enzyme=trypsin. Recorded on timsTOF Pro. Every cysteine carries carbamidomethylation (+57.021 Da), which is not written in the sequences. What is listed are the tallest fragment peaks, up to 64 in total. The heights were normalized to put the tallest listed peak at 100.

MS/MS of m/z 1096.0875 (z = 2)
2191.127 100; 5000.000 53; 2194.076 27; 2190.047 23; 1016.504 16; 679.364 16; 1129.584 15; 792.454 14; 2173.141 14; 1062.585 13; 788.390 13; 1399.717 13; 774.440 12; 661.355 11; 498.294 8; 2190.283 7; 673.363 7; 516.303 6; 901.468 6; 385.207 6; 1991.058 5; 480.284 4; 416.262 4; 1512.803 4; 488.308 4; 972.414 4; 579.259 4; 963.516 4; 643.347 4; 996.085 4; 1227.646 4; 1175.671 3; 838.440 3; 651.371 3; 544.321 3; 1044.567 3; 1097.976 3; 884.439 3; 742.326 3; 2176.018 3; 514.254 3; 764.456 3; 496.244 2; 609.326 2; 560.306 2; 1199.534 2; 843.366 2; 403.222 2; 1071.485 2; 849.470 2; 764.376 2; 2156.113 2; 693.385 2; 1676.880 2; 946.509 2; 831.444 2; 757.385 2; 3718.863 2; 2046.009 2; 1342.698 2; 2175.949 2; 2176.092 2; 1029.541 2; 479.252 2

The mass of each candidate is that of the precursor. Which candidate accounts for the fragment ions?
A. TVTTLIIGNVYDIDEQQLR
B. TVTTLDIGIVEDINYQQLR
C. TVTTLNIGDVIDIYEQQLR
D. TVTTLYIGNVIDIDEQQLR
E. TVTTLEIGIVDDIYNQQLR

D

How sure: confident, 99%
Assignments: y8+ at 1016.50, b6+ at 679.36, y9+ at 1129.58, b7+ at 792.45, b10+ at 1062.59, y6+ at 788.39, y12+ at 1399.72, b7-H2O+ at 774.44, b6-H2O+ at 661.36, b5-H2O+ at 498.29, y5+ at 673.36, b5+ at 516.30, y7+ at 901.47, b4-H2O+ at 385.21, y17+ at 1991.06, y3+ at 416.26, y13+ at 1512.80, a5+ at 488.31, b9+ at 963.52, b11+ at 1175.67, y14++ at 838.44, a6+ at 651.37, y4+ at 544.32, b10-H2O+ at 1044.57, y7-NH3+ at 884.44, a7+ at 764.46, b4+ at 403.22, b8+ at 849.47, y11+ at 1342.70, int TTLY at 479.25